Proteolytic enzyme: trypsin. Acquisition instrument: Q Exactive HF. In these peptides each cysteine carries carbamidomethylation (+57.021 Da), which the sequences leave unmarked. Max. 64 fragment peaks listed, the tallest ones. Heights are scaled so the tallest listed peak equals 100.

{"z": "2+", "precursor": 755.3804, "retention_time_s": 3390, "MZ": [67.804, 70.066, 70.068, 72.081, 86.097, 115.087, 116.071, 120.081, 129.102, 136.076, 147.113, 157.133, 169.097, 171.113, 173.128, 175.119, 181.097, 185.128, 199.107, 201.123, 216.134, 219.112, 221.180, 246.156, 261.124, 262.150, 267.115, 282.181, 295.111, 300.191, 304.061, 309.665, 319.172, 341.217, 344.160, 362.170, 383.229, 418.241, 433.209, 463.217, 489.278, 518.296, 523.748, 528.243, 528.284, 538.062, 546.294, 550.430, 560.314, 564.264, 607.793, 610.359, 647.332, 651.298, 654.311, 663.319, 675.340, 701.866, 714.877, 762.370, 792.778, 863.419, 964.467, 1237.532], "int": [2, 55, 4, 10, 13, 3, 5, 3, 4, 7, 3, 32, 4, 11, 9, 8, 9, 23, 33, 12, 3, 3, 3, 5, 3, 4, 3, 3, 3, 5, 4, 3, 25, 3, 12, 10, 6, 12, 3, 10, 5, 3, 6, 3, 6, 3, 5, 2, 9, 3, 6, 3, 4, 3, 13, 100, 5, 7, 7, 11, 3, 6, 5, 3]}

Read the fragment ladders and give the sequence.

At charge 2+, a precursor m/z of 755.3804 gives a neutral mass of 1508.746 Da.

From the C-terminus, the y series, with water plus one proton (19.018) as its origin:
y1 175.119: +156.101 = R
y2 262.150: +87.031 = S
y3 319.172: +57.022 = G
y4 418.241: +99.069 = V
y5 489.278: +71.037 = A
y6 560.314: +71.036 = A
y7 675.340: +115.026 = D
y8 762.370: +87.030 = S
y9 863.419: +101.049 = T
y10 964.467: +101.048 = T
Last y -> MH+ (whole peptide): 545.29 = a stretch of undetermined residues

b ladder, starting at 1.007 for a proton, read from the N-terminus:
b2 185.128: +184.121 = a gap that may be A + L/I (this step gives no order)
b3 282.181: +97.053 = P
b4 383.229: +101.048 = T
b5 546.294: +163.065 = Y
b6 647.332: +101.038 = T

These singly charged ions give only part of the sequence: [184.121 Da]PTYTTSDAAVGSR.

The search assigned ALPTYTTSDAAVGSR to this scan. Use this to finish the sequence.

184.121 Da is AL, whose residues add up to 184.121.
Its calculated mass is 1508.747 Da, and the precursor gives 1508.746.

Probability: 99%
Peak labels: 70.066 immonium P | 72.081 immonium V | 86.097 immonium L/I | 136.076 immonium Y | 157.133 a2 | 171.113 int AV | 175.119 y1 | 181.097 int PT-H2O | 185.128 b2 | 199.107 int PT | 262.150 y2 | 282.181 b3 | 319.172 y3 | 344.160 int PTY-H2O | 362.170 int PTY | 383.229 b4 | 418.241 y4 | 463.217 int PTYT | 489.278 y5 | 518.296 a5 | 528.284 b5-H2O | 546.294 b5 | 560.314 y6 | 564.264 y11 2+ | 647.332 b6 | 651.298 int PTYTTS | 654.311 y13-H2O 2+ | 663.319 y13 2+ | 675.340 y7 | 762.370 y8 | 863.419 y9 | 964.467 y10